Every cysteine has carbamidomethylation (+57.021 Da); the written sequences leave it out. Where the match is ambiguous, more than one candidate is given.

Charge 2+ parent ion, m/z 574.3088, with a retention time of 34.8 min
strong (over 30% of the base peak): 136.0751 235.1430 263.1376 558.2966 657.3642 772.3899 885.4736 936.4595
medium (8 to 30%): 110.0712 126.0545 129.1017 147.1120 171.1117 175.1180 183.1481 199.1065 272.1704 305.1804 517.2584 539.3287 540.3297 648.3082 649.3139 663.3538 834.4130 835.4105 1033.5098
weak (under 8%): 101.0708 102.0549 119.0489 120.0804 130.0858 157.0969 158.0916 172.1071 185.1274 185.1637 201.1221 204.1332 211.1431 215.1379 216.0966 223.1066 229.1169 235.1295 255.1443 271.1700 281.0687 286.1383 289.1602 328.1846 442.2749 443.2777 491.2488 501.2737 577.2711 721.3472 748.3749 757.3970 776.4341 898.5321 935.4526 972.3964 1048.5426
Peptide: YVIDVGTQPR
Certainty: 99%
Monoisotopic mass: 1146.6033 Da
Error: -0.2 ppm
Matched intensity: 54%
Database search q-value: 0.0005
Protein: Methanethiol oxidase (LOC116301526, A0A6P8IIG1)
Measured neutral mass: 1146.603 Da
Cleavage: one end was not made by the enzyme
Order not fixed by the main ion series: Y1-V2, T7-Q8
Assignments:
* 101.0708 = imm. Q
* 129.1017 = internal VG-CO
* 136.0751 = imm. Y
* 157.0969 = internal VG
* 158.0916 = y1-NH3
* 175.1180 = y1
* 201.1221 = internal ID-CO
* 229.1169 = internal ID
* 235.1430 = a2
* 255.1443 = y2-NH3
* 263.1376 = b2
* 272.1704 = y2
* 328.1846 = internal VID
* 491.2488 = b4
* 501.2737 = y4
* 558.2966 = y5
* 657.3642 = y6
* 772.3899 = y7
* 885.4736 = y8

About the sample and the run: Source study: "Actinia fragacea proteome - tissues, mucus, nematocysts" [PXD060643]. Sample source (organism): Actinia fragacea. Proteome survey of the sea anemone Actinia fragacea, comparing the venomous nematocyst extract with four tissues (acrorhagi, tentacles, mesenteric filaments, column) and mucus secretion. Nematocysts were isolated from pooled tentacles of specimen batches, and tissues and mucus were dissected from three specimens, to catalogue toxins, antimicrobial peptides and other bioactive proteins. Sample details: extract: SDT buffer protein extract, trypsin digest. The peptides come from proteins digested with trypsin. Data acquired on Q Exactive HF.